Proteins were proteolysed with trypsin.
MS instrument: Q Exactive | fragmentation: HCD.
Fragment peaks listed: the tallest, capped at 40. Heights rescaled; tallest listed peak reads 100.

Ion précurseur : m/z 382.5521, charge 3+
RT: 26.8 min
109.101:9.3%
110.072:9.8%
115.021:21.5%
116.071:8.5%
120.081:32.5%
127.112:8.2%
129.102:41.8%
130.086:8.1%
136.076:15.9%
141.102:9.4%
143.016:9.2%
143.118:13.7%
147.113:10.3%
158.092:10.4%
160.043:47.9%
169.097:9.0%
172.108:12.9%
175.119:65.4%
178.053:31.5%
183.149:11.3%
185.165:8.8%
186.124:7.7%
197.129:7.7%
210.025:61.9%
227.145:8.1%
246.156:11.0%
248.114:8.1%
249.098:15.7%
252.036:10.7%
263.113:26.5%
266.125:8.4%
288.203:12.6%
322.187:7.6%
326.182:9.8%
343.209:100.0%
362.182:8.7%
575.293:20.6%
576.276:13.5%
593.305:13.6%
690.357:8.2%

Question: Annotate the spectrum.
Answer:
110.072  imm H
141.102  PA-CO internal
158.092  y1-NH3
169.097  PA internal
172.108  y3²⁺
175.119  y1
246.156  y2
248.114  b2-H2O
249.098  b2-NH3
266.125  b2
326.182  y3-NH3
343.209  y3
362.182  b3-NH3
575.293  b5-H2O
576.276  b5-NH3
593.305  b5
690.357  b6

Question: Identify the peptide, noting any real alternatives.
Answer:
1. QHLVDPIPAR, 99%

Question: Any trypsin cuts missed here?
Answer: Zero.